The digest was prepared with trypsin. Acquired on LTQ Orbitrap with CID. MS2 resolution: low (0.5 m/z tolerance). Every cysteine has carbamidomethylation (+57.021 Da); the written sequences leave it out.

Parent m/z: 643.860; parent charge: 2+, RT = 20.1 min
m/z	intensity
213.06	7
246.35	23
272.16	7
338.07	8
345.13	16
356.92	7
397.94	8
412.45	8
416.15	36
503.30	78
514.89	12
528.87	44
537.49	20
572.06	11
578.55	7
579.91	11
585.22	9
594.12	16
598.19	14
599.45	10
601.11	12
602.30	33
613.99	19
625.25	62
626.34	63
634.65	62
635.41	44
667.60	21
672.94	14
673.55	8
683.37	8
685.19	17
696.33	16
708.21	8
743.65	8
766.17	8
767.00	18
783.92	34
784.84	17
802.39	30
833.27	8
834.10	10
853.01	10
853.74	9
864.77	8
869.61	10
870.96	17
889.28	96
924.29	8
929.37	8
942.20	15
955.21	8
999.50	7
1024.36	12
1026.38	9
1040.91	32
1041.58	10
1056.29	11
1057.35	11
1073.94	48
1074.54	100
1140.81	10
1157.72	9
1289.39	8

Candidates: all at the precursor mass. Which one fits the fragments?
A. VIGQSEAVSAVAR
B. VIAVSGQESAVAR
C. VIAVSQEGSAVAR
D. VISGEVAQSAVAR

Answer: A
A count of matched b and y ions gives 19 for A, 12 for B, 13 for C and 14 for D.

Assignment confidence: 99%
Assigned peaks: 345.13 [y3+ +VAR], 416.15 [y4+ +A], 503.30 [y5+ +S], 602.30 [y6+ +V], 673.55 [y7+ +A], 802.39 [y8+ +E], 889.28 [y9+ +S], 1074.54 [y11+ +GQ], 213.06 [b2+ +VI], 685.19 [b7+], 1041.58 [b11+], 999.50 [y10-H2O+], 924.29 [b10-H2O+], 1024.36 [b11-NH3+], 585.22 [y6-NH3+ or y12-H2O++], 634.65 [precursor-H2O++]